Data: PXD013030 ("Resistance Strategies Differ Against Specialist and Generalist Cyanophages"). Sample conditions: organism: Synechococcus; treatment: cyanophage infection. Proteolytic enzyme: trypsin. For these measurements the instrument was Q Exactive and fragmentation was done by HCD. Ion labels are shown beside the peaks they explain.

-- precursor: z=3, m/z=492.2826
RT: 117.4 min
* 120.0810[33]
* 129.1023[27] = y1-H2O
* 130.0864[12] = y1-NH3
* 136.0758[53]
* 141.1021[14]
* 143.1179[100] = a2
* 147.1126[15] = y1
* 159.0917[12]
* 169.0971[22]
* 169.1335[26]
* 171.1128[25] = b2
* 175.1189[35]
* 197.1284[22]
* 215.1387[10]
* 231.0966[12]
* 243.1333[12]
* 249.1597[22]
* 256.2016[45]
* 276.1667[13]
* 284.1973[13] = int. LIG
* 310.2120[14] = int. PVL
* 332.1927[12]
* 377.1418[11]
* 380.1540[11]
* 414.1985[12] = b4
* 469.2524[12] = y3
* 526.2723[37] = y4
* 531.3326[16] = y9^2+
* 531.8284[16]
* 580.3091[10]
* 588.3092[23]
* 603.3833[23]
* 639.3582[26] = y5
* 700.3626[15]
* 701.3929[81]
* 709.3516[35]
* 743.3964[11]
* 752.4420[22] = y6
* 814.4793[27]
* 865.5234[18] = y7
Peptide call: LGDQPVLLIGH(cam)QK
ID confidence: 50%